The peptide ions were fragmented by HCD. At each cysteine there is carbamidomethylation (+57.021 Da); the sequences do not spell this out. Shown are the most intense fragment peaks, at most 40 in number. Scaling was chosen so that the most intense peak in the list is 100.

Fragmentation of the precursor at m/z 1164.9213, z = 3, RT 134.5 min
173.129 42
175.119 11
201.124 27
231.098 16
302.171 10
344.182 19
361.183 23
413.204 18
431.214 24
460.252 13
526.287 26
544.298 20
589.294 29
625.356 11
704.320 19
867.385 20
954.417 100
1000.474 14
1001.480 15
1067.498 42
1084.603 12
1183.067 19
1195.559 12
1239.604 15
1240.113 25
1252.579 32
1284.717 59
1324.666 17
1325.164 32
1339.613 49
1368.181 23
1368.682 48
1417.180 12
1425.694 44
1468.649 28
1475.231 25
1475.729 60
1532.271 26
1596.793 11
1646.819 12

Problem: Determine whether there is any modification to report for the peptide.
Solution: Nope.

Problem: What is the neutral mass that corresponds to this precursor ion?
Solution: (m/z − 1.00728) × 3 = 3491.742 Da.

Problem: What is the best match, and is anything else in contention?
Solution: TVTELVDSGILRPSTVNELESGQISYDEVGER
Confidence: confident

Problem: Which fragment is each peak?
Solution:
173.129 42 a2
175.119 11 y1
201.124 27 b2
231.098 16 internal TE
302.171 10 b3
344.182 19 internal TEL
361.183 23 y3
413.204 18 b4-H2O
431.214 24 b4
460.252 13 y4
526.287 26 b5-H2O
544.298 20 b5
589.294 29 y5
625.356 11 b6-H2O
704.320 19 y6
867.385 20 y7
954.417 100 y8
1000.474 14 none
1001.480 15 none
1067.498 42 y9
1084.603 12 none
1183.067 19 y21^2+
1195.559 12 y10
1239.604 15 y22^2+
1240.113 25 y22^2+ isotope
1252.579 32 y11
1284.717 59 b12
1324.666 17 y24^2+
1325.164 32 y24^2+ isotope
1339.613 49 y12
1368.181 23 y25^2+
1368.682 48 y25^2+ isotope
1417.180 12 y26-NH3^2+
1425.694 44 y26^2+
1468.649 28 y13
1475.231 25 y27^2+
1475.729 60 y27^2+ isotope
1532.271 26 none
1596.793 11 none
1646.819 12 y30^2+

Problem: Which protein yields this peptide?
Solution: Desmoplakin (DSP, P15924), residues 2218 to 2249.